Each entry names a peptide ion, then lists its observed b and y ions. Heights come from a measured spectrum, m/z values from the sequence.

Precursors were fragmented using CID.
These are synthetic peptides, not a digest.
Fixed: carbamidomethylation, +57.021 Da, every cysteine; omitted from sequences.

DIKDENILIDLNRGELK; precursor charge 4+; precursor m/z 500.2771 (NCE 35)
229.118	50	b2+
260.197	20	y2+
353.205	80	y9+++
357.213	20	b3+
358.167	70	b6++
390.900	320	y10+++
414.709	320	b7++
428.594	70	y11+++
466.609	20	y12+++
471.251	340	b8++
472.240	390	b4+
527.793	40	b9++
529.304	809	y9++
585.846	999	y10++
590.663	400	y15+++
601.283	30	b5+
628.358	30	y16+++
641.848	20	b11++
642.388	100	y11++
698.870	20	b12++
699.409	20	y12++
715.326	360	b6+
716.405	120	y6+
828.410	260	b7+
829.489	100	y7+
941.494	30	b8+

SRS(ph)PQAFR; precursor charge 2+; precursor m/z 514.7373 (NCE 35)
175.119	70	y1+
244.140	70	b2+
309.672	10	y5++
322.187	110	y2+
354.147	10	b6++
393.224	150	y3+
411.139	440	b3+
427.681	30	b7++
471.221	50	y7++
508.192	50	b4+
521.283	10	y4+
618.336	999	y5+
636.250	80	b5+
707.287	70	b6+
785.334	90	y6+
854.356	90	b7+

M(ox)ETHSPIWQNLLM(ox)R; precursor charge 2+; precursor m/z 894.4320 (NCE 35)
277.085	32	b2+
378.133	32	b3+
435.238	64	y3+
515.192	129	b4+
548.323	64	y4+
602.224	322	b5+
637.340	32	y10++
662.365	129	y5+
699.277	32	b6+
705.869	193	y11++
756.393	419	y12++
790.424	161	y6+
807.376	64	b13++
812.361	226	b7+
820.914	193	y13++
976.503	258	y7+
998.440	97	b8+
1089.587	32	y8+
1126.499	97	b9+
1186.640	999	y9+
1240.542	64	b10+
1273.672	451	y10+
1353.626	64	b11+
1410.731	97	y11+
1613.745	64	b13+

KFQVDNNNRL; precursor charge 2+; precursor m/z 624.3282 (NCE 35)
276.171	366	b2+
288.203	42	y2+
402.246	84	y3+
404.229	141	b3+
422.717	14	y7++
423.709	56	b7++
480.730	42	b8++
486.746	42	y8++
503.298	211	b4+
516.289	141	y4+
558.781	844	b9++
560.281	844	y9++
618.325	239	b5+
630.332	591	y5+
732.367	42	b6+
745.359	816	y6+
844.427	872	y7+
846.410	70	b7+
960.453	84	b8+
972.486	999	y8+
1116.554	14	b9+
1119.554	957	y9+

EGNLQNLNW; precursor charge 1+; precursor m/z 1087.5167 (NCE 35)
414.198	33	b4+
542.257	233	b5+
546.267	200	y4+
656.300	300	b6+
674.326	366	y5+
769.384	866	b7+
787.410	200	y6+
883.427	999	b8+
901.453	100	y7+

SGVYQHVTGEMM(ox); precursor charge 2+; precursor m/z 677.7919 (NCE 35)
244.129	40	b3+
297.094	519	y2+
407.193	100	b4+
426.136	30	y3+
436.717	10	b8++
465.227	70	b9++
474.699	20	y8++
483.158	340	y4+
529.749	110	b10++
535.251	90	b5+
556.231	310	y9++
584.205	350	y5+
595.269	120	b11++
605.765	200	y10++
634.276	90	y11++
672.310	40	b6+
771.378	370	b7+
820.333	140	y7+
872.426	739	b8+
929.448	140	b9+
948.391	230	y8+
1058.490	999	b10+
1111.455	140	y9+
1189.531	559	b11+
1210.523	10	y10+

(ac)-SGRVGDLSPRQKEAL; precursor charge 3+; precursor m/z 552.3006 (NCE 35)
203.139	30	y2+
343.172	10	b3+
407.706	40	b8++
421.248	90	y7++
442.241	10	b4+
456.233	80	b9++
464.764	50	y8++
499.262	70	b5+
521.306	999	y9++
534.283	40	b10++
598.313	40	b11++
607.330	90	y11++
614.289	719	b6+
656.865	30	y12++
662.360	220	b12++
727.373	240	b7+
762.400	40	b14++
763.426	10	y14++
814.405	30	b8+
841.489	50	y7+

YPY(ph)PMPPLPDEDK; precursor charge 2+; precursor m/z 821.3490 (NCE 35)
261.123	40	b2+
262.140	60	y2+
391.182	80	y3+
407.203	20	y7++
455.729	30	y8++
504.153	420	b3+
506.209	30	y4+
521.250	20	y9++
569.776	40	y10++
601.206	50	b4+
603.262	849	y5+
691.291	70	y11++
716.346	40	y6+
732.246	589	b5+
739.817	390	y12++
813.399	100	y7+
829.299	10	b6+
910.452	869	y8+
926.352	20	b7+
1039.436	999	b8+
1041.492	60	y9+
1136.489	20	b9+
1138.545	709	y10+
1251.516	170	b10+
1380.558	150	b11+
1381.575	130	y11+
1495.585	130	b12+

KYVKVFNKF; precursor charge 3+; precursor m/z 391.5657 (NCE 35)
166.086	70	y1+
278.150	20	y4++
292.166	70	b2+
294.181	20	y2+
309.702	30	b5++
327.684	150	y5++
408.224	60	y3+
440.258	20	b7++
441.266	140	y7++
504.305	360	b8++
519.329	60	b4+
522.797	999	y8++
555.293	150	y4+
654.361	40	y5+
782.456	30	y6+
879.509	20	b7+

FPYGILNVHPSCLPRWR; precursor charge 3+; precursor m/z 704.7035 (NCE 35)
245.128	45	b2+
364.222	22	y5++
408.192	45	b3+
465.213	45	b4+
487.753	11	y7++
521.279	22	b9++
536.279	168	y8++
569.806	67	b10++
578.297	90	b5+
604.809	180	y9++
613.322	22	b11++
614.352	56	y4+
654.343	135	y10++
691.381	67	b6+
693.337	112	b12++
711.365	101	y11++
727.436	11	y5+
767.907	673	y12++
824.449	146	y13++
852.959	752	y14++
876.456	22	b15++
887.467	34	y6+
904.493	34	b8+
934.491	999	y15++
969.496	22	b16++
974.499	34	y7+
983.017	123	y16++
1041.552	67	b9+
1071.552	22	y8+

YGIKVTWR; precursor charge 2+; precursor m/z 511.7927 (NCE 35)
175.119	40	y1+
221.092	100	b2+
281.173	30	b5++
334.176	50	b3+
345.208	140	y5++
361.198	60	y2+
401.750	170	y6++
430.261	240	y7++
462.246	519	y3+
561.314	999	y4+
662.387	30	b6+
689.409	519	y5+
802.493	40	y6+
848.466	60	b7+
859.515	30	y7+

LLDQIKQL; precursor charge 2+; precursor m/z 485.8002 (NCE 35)
227.175	394	b2+
260.160	222	y2+
342.202	121	b3+
356.224	101	b6++
372.716	121	y6++
388.255	424	y3+
420.253	343	b7++
429.258	91	y7++
470.261	303	b4+
501.340	121	y4+
583.345	454	b5+
629.398	131	y5+
711.440	293	b6+
744.425	999	y6+
839.499	323	b7+
857.509	71	y7+

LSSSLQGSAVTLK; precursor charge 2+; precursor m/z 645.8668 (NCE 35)
201.123	30	b2+
260.197	40	y2+
288.155	10	b3+
361.245	320	y3+
375.187	50	b4+
402.235	20	y8++
458.777	60	y9++
460.313	190	y4+
488.271	180	b5+
502.293	20	y10++
531.350	120	y5+
545.809	310	y11++
589.325	100	y12++
616.330	240	b6+
618.382	190	y6+
673.352	40	b7+
675.404	989	y7+
760.384	30	b8+
803.462	999	y8+
831.421	50	b9+
916.546	190	y9+
930.489	180	b10+
1003.578	130	y10+
1031.537	40	b11+
1090.610	190	y11+
1144.621	50	b12+
1177.642	30	y12+